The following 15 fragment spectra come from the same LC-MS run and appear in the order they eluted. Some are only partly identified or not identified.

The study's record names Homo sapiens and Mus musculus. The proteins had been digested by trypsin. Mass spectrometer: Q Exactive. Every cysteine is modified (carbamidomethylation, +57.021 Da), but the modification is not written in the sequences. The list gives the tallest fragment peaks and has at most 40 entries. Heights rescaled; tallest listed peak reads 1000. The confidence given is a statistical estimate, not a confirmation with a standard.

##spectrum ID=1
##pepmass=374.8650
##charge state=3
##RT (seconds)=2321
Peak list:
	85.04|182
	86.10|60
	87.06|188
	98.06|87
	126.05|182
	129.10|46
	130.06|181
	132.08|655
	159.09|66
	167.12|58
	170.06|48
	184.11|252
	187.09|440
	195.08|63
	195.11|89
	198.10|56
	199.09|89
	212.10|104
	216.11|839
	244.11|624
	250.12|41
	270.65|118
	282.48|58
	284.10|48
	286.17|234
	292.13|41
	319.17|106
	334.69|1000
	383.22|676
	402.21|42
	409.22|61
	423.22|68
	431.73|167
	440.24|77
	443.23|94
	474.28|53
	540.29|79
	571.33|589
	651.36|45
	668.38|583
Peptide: GWNPPPGNRK (0.99)
Calculated mass: 1121.5730 Da; Explained intensity: 67%; Measured neutral mass: 1121.573 Da
Peak labels:
- 474.28: y4
- 571.33: y5
- 286.17: y5++
- 668.38: y6
- 334.69: y6++
- 383.22: y7++
- 440.24: y8++
- 244.11: b2
- 129.10: y1-H2O
- 651.36: y6-NH3
- 431.73: y8-NH3++
- 216.11: a2
- 167.12: int PP-CO
- 184.11: int NP-CO
- 195.11: int PP
- 212.10: int NP
- 87.06: imm N
- 159.09: imm W

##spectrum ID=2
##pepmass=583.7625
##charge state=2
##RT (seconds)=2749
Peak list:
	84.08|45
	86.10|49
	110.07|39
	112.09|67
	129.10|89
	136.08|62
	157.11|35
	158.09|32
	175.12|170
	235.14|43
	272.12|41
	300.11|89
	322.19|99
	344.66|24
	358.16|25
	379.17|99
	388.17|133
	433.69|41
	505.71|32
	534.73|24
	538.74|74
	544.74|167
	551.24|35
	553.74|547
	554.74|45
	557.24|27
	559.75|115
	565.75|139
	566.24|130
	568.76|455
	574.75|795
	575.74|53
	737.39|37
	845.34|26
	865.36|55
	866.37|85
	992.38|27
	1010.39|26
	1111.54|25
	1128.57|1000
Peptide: no reliable match
Measured neutral mass: 1165.510 Da

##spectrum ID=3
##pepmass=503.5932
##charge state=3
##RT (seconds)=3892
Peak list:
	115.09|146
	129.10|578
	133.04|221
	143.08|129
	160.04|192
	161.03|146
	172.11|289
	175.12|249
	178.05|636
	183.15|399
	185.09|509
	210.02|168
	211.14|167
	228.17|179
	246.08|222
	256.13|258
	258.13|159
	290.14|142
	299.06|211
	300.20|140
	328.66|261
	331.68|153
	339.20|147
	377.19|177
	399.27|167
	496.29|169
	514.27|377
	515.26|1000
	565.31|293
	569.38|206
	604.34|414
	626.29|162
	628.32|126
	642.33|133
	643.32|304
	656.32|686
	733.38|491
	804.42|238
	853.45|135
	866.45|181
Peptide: ERPLCPLQPQN[+0.9840]R (0.95)
Calculated mass: 1507.7565 Da; Explained intensity: 38%; Measured neutral mass: 1507.758 Da
Peak labels:
- 175.12: y1
- 290.14: y2
- 515.26: y4
- 258.13: y4++
- 643.32: y5
- 853.45: y7
- 496.29: b4
- 656.32: b5
- 328.66: b5++
- 377.19: b6++
- 866.45: b7
- 626.29: y5-NH3
- 628.32: a5
- 339.20: int PLQ
- 133.04: imm C(cam)

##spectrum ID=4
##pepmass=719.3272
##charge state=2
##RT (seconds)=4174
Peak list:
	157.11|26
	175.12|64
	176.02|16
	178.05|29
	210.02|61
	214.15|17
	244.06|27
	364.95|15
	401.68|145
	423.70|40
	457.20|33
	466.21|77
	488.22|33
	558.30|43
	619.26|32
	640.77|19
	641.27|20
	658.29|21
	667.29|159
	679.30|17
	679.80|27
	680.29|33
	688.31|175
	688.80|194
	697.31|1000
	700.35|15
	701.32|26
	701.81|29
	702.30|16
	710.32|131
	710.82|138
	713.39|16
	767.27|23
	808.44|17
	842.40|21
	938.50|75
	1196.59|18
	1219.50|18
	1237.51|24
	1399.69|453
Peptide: LGYEEHIPGQTR plus a calcium ion in place of two protons (+37.947 Da), site not determined (0.40)
Measured neutral mass: 1436.640 Da
Peak labels:
- 175.12: y1
- 558.30: y5
- 808.44: y7
- 767.27: b6
- 157.11: y1-H2O
- 710.32: precursor-H2O++
- 710.82: precursor-NH3++

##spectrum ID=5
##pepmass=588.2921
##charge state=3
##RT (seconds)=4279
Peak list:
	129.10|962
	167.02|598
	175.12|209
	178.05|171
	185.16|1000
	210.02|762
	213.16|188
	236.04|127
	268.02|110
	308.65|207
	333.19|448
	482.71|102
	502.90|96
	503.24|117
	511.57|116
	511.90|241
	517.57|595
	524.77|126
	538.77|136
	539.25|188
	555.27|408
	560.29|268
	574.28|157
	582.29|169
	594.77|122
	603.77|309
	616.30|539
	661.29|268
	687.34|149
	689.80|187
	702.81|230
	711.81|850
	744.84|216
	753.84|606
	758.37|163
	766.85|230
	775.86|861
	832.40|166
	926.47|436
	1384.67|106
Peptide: VIKTDELPAAAPADSAR with a calcium ion in place of two protons (+37.947 Da) (unlocalised) (0.90)
Taxon: Mus musculus; Measured neutral mass: 1761.854 Da
Peak labels:
- 175.12: y1
- 333.19: y3
- 616.30: y6
- 308.65: y6++
- 687.34: y7
- 758.37: y8
- 926.47: y10
- 603.77: y12++
- 661.29: y13++
- 711.81: y14++
- 775.86: y15++
- 517.57: y15+++
- 832.40: y16++
- 555.27: y16+++
- 213.16: b2
- 503.24: b9++
- 538.77: b10++
- 574.28: b11++
- 594.77: y12-H2O++
- 702.81: y14-H2O++
- 766.85: y15-H2O++
- 185.16: a2
- 582.29: precursor-H2O+++

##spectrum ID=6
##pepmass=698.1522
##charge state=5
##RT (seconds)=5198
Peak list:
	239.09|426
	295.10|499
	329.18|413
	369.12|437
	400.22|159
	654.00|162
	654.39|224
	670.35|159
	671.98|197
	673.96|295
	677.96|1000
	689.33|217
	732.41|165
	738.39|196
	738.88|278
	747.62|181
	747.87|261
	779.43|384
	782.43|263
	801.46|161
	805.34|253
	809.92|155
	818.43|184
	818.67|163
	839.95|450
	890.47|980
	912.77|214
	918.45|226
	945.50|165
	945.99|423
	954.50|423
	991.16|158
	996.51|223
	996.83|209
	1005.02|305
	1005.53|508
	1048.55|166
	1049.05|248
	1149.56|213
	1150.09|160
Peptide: SQLAVPHPETQDSSTQTDTSHSGITNKLQHLK isolated at M+1 (0.90)
Calculated mass: 3484.7183 Da; Explained intensity: 40%; Taxon: Homo sapiens; Measured neutral mass: 3485.725 Da (M+1 peak)
Peak labels:
- 782.43: y14++
- 839.95: y15++
- 890.47: y16++
- 954.50: y17++
- 1005.02: y18++
- 670.35: y18+++
- 1048.55: y19++
- 1149.56: y21++
- 918.45: y25+++
- 996.51: y27+++
- 329.18: b3
- 400.22: b4
- 945.50: y17-H2O++
- 945.99: y17-NH3++
- 1049.05: y19++ isotope

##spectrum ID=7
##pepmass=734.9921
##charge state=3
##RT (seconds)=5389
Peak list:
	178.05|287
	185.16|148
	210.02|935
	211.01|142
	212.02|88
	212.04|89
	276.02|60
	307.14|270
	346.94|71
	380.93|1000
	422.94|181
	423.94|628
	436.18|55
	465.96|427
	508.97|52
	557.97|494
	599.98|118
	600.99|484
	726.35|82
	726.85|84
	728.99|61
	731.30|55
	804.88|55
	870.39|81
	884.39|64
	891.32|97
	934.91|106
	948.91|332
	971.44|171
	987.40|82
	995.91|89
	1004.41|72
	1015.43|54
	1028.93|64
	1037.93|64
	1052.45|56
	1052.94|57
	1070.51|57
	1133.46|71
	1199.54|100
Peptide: unknown
Measured neutral mass: 2201.954 Da

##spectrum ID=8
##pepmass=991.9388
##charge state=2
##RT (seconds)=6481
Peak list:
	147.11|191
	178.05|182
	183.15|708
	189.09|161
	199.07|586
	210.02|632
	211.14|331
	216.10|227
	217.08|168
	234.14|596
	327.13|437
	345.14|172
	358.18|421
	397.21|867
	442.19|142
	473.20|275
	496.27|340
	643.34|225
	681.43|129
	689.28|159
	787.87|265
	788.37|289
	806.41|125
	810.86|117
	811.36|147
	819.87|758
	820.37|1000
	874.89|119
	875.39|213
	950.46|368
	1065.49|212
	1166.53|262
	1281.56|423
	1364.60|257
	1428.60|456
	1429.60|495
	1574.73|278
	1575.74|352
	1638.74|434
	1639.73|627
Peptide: N[+0.9840]TQPIM[+15.9949]DTDGSYFVYSK (0.95)
Calculated mass: 1981.8615 Da; Explained intensity: 92%; Measured neutral mass: 1981.863 Da
Peak labels:
- 147.11: y1
- 234.14: y2
- 397.21: y3
- 496.27: y4
- 643.34: y5
- 806.41: y6
- 950.46: y8
- 1065.49: y9
- 1166.53: y10
- 1281.56: y11
- 1428.60: y12
- 1638.74: y14
- 819.87: y14++
- 217.08: b2
- 345.14: b3
- 442.19: b4
- 1364.60: y12-CH4SO
- 1574.73: y14-CH4SO
- 787.87: y14-CH4SO++
- 810.86: y14-H2O++
- 874.89: y15-H2O++
- 199.07: b2-H2O
- 327.13: b3-H2O
- 189.09: a2
- 183.15: int PI-CO
- 211.14: int PI
- 358.18: int PIM[+15.9949]
- 473.20: int PIM[+15.9949]D
- 689.28: int PIM[+15.9949]DTD
- 788.37: y14-CH4SO++ isotope
- 811.36: y14-H2O++ isotope
- 820.37: y14++ isotope
- 875.39: y15-H2O++ isotope
- 1429.60: y12 isotope
- 1575.74: y14-CH4SO isotope
- 1639.73: y14 isotope

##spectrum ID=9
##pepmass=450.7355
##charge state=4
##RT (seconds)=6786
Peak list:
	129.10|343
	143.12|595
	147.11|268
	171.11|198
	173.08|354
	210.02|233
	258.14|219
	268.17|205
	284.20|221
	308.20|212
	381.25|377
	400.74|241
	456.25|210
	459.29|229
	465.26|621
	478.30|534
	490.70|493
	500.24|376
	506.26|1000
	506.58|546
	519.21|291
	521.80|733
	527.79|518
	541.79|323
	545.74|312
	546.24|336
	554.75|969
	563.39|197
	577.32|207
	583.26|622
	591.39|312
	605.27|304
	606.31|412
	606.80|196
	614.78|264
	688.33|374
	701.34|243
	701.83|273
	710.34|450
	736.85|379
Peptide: LGLPPLTPEQQEALQK with a calcium ion in place of two protons (+37.947 Da) (unlocalised) (0.90)
Measured neutral mass: 1798.913 Da
Peak labels:
- 147.11: y1
- 459.29: y4
- 554.75: y9++
- 605.27: y10++
- 710.34: y12++
- 171.11: b2
- 284.20: b3
- 381.25: b4
- 478.30: b5
- 591.39: b6
- 129.10: y1-H2O
- 258.14: y2-NH3
- 545.74: y9-H2O++
- 701.34: y12-H2O++
- 701.83: y12-NH3++
- 143.12: a2
- 563.39: a6
- 268.17: int GLP
- 308.20: int LPP
- 546.24: y9-H2O++ isotope

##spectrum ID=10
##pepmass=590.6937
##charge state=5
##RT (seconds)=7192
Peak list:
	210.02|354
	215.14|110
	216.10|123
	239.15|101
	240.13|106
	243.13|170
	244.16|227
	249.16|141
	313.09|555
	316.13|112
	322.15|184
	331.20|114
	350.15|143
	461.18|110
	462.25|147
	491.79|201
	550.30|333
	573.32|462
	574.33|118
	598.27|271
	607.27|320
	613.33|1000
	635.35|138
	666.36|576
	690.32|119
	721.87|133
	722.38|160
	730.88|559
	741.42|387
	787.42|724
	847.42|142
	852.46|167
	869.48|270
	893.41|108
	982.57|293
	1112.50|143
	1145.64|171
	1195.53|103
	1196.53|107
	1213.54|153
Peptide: SSQSIVHSN[+0.9840]GNTYLEWYLQKPGQSPK (0.65); SSQSIVHSNGN[+0.9840]TYLEWYLQKPGQSPK (0.10)
Measured neutral mass: 2948.432 Da
Peak labels, taking the likeliest candidate:
- 244.16: y2
- 331.20: y3
- 613.33: y6
- 741.42: y7
- 869.48: y8
- 982.57: y9
- 491.79: y9++
- 1145.64: y10
- 573.32: y10++
- 666.36: y11++
- 730.88: y12++
- 787.42: y13++
- 1112.50: b11
- 1213.54: b12
- 607.27: b12++
- 852.46: y8-NH3
- 721.87: y12-H2O++
- 1195.53: b12-H2O
- 598.27: b12-H2O++
- 215.14: int LE-CO
- 216.10: int SQ
- 243.13: int LE
- 316.13: int EW
- 322.15: int WY-CO
- 350.15: int WY
- 722.38: y12-H2O++ isotope
- 1196.53: b12-H2O isotope

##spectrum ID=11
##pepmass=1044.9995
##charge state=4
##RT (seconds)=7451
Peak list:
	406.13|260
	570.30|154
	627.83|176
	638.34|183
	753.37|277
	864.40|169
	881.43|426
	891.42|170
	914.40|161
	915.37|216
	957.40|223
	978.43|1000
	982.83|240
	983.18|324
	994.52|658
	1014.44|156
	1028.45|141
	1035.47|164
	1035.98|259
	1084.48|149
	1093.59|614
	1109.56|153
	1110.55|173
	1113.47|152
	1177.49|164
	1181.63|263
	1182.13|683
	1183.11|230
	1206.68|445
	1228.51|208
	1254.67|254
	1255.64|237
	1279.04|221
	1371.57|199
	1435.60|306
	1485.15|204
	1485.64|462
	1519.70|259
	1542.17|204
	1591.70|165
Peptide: KEEGTSEPPREN[+0.9840]GLDEGEPGDETTGQEVIVIQDTGFSVK isolated at M+2 (0.90)
Calculated mass: 4173.9350 Da; Explained intensity: 49%; Taxon: Mus musculus; Measured neutral mass: 4175.969 Da (M+2 peak)
Peak labels:
- 638.34: y6
- 753.37: y7
- 881.43: y8
- 994.52: y9
- 1093.59: y10
- 1206.68: y11
- 1110.55: y21++
- 978.43: b18++
- 1177.49: b22++
- 914.40: b26+++
- 1435.60: b27++
- 957.40: b27+++
- 1485.15: b28++
- 864.40: y8-NH3
- 1485.64: b28++ isotope

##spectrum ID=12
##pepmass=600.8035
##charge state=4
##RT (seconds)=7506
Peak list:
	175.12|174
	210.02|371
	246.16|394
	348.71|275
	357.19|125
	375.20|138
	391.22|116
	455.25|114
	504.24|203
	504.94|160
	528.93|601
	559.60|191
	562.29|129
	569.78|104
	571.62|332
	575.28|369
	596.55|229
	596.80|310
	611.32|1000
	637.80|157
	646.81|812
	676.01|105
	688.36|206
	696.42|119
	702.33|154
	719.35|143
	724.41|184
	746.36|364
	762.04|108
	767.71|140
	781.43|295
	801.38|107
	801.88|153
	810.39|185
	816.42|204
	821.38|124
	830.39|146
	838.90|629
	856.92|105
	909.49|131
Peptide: VGRPSNIGQAQPIIDQLAEEAR plus a calcium ion in place of two protons (+37.947 Da), site not determined (0.90)
Measured neutral mass: 2399.185 Da
Peak labels:
- 175.12: y1
- 246.16: y2
- 375.20: y3
- 504.24: y4
- 575.28: y5
- 688.36: y6
- 816.42: y7
- 646.81: y11++
- 746.36: y13++
- 810.39: y14++
- 838.90: y15++
- 767.71: y21+++
- 611.32: b6
- 724.41: b7
- 781.43: b8
- 391.22: b8++
- 909.49: b9
- 455.25: b9++
- 856.92: b16++
- 357.19: y3-H2O
- 637.80: y11-H2O++
- 702.33: y12-NH3++
- 801.38: y14-H2O++
- 801.88: y14-NH3++
- 830.39: y15-NH3++
- 696.42: a7
- 596.55: precursor-NH3++++
- 596.80: precursor-NH3++++ isotope

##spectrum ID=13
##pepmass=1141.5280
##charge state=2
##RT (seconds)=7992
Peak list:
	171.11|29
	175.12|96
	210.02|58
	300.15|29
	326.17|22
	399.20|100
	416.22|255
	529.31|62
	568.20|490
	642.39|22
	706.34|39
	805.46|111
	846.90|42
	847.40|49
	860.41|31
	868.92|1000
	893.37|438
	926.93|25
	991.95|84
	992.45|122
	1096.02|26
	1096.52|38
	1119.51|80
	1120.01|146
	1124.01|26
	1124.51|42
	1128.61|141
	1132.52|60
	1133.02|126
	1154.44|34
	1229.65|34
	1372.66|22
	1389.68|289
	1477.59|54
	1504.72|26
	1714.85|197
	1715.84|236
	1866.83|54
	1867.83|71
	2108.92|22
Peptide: GLEMDPIDCTPPEYILPGSR with a sodium ion in place of a proton (+21.982 Da); the site is not settled (0.90)
Measured neutral mass: 2281.041 Da
Peak labels:
- 175.12: y1
- 416.22: y4
- 529.31: y5
- 642.39: y6
- 805.46: y7
- 1128.61: y10
- 1229.65: y11
- 1389.68: y12
- 1504.72: y13
- 1714.85: y15
- 991.95: y17++
- 171.11: b2
- 300.15: b3
- 568.20: b5
- 893.37: b8
- 1154.44: b10
- 1477.59: b13
- 1866.83: b16
- 399.20: y4-NH3
- 1372.66: y12-NH3
- 1132.52: precursor-H2O++
- 1133.02: precursor-NH3++
- 326.17: int PID
- 992.45: y17++ isotope
- 1715.84: y15 isotope
- 1867.83: b16 isotope

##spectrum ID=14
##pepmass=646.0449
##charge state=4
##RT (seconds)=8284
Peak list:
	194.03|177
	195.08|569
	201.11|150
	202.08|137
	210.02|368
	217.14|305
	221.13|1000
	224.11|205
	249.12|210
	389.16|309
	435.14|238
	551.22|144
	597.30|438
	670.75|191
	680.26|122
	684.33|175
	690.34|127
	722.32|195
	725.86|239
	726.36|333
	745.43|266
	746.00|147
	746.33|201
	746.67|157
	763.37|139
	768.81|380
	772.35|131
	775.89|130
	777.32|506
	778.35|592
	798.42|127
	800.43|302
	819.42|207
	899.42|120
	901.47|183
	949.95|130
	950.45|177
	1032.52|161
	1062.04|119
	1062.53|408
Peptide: TFPPDLNFLPVPGEELPEECSR with a calcium ion in place of two protons (+37.947 Da) (unlocalised) (0.40)
Measured neutral mass: 2580.150 Da
Peak labels:
- 551.22: y4
- 680.26: y5
- 777.32: y6
- 389.16: y6++
- 670.75: y11++
- 768.81: y13++
- 249.12: b2
- 221.13: a2
- 684.33: int PPDLNF

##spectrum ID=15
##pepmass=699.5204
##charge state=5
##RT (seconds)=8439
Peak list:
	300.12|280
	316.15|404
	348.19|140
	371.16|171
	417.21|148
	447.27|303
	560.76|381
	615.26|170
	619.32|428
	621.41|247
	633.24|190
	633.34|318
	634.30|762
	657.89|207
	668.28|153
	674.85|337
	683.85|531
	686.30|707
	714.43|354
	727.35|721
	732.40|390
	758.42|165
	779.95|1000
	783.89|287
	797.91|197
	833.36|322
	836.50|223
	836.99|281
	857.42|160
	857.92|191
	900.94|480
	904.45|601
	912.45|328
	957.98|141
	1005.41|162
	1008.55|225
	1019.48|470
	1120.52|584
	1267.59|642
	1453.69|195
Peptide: SLDPSDAFN[+0.9840]GVDCNSLSFLSVFTDGDLGDSGKR (0.85)
Calculated mass: 3492.5627 Da; Explained intensity: 65%; Measured neutral mass: 3492.566 Da
Peak labels:
- 447.27: y4
- 619.32: y6
- 732.40: y7
- 904.45: y9
- 1019.48: y10
- 1120.52: y11
- 560.76: y11++
- 1267.59: y12
- 634.30: y12++
- 1453.69: y14
- 727.35: y14++
- 783.89: y15++
- 857.42: y16++
- 900.94: y17++
- 316.15: b3
- 615.26: b6
- 686.30: b7
- 833.36: b8
- 1005.41: b10
- 668.28: b7-H2O
- 300.12: int DPS
- 348.19: int LSF
- 371.16: int PSDA
- 857.92: y16++ isotope